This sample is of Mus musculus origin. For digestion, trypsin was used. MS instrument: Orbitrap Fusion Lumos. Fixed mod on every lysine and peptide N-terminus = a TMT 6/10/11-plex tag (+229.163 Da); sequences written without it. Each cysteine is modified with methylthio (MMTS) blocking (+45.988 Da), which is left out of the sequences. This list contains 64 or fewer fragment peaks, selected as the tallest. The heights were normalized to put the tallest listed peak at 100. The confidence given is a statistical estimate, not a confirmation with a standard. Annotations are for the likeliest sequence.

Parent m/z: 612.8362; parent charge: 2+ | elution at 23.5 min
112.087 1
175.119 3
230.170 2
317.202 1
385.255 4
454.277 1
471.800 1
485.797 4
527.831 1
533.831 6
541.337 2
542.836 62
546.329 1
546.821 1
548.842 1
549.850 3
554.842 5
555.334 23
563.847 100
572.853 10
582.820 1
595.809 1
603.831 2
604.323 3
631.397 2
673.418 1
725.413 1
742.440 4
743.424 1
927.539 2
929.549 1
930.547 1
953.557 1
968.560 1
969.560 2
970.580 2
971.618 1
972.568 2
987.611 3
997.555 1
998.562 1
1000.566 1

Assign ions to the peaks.
precursor-H3PO4++: 563.847
y3: 385.255
b5-H3PO4: 742.440
y1: 175.119
precursor-NH3++: 604.323
whole tag: 230.170
precursor-H2O++: 603.831
y4-H3PO4: 454.277
b1: 317.202
Imm-R-NH3: 112.087
b4: 673.418

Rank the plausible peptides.
SLSRS[Phospho]PIR
How sure: 98%

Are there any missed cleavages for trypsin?
1, after R4.